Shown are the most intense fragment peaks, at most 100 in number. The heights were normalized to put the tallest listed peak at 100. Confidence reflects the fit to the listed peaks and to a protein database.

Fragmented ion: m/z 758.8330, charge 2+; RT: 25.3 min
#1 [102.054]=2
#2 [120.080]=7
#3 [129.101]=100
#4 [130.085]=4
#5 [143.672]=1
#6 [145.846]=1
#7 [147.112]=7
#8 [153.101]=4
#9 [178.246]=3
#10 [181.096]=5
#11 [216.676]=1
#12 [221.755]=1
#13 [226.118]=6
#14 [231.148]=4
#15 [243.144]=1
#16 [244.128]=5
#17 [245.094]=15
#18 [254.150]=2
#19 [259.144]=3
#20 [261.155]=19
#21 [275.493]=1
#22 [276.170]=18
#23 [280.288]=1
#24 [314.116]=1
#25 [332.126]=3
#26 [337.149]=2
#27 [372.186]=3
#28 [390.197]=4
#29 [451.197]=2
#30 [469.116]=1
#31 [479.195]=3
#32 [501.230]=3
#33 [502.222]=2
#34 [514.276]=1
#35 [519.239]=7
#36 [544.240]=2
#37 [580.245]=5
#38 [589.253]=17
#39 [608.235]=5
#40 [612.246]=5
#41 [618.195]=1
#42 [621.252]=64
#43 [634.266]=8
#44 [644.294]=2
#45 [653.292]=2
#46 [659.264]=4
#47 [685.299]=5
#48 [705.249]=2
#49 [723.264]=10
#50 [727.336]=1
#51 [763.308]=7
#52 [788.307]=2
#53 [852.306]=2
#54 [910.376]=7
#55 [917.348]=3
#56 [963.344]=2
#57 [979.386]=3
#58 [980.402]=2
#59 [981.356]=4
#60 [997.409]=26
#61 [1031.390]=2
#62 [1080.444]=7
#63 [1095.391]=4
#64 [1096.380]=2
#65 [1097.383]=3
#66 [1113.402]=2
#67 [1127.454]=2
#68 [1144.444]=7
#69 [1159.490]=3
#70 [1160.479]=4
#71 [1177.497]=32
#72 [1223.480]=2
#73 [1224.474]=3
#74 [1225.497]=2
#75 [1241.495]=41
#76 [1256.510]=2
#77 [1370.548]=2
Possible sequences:
1. FKPM(ox)SFEDEENK - almost certain, 99%
Formula: C66H97N15O24S
Calculated monoisotopic mass: 1515.6552 Da
Intensity explained: 82%
Backbone bonds with an ion: 11 of 11
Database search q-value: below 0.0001
Observed mass: 1515.651 Da
Order not shown by the fragments: none
Ion assignments: y1+ 147.11; y2+ 261.16; y3+ 390.20; y4+ 519.24; y5+ 634.27; y6+ 763.31; y7+ 910.38; y8+ 997.41; y9+ 1144.44; y10+ 1241.50; y10++ 621.25; y11++ 685.30; b2+ 276.17; b10+ 1256.51; b11+ 1370.55; y1-H2O+ 129.10; y1-NH3+ 130.09; y2-H2O+ 243.14; y2-NH3+ 244.13; y3-H2O+ 372.19; y4-H2O+ 501.23; y9-CH4SO+ 1080.44; y10-CH4SO+ 1177.50; y10-H2O+ 1223.48; y10-NH3+ 1224.47; y10-CH4SO++ 589.25; y10-H2O++ 612.25; b2-NH3+ 259.14; internal PM(ox) 245.09; internal PM(ox)S-H2O 314.12; internal PM(ox)S 332.13; internal PM(ox)SF 479.20; internal PM(ox)SFE 608.24; internal PM(ox)SFED 723.26; E immonium 102.05; F immonium 120.08

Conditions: Species sampled: Prevotella intermedia ATCC 25611 = DSM 20706. Conditions of this sample: strain: ATCC 25611. The digest was prepared with trypsin. Instrument used: Orbitrap Fusion Lumos.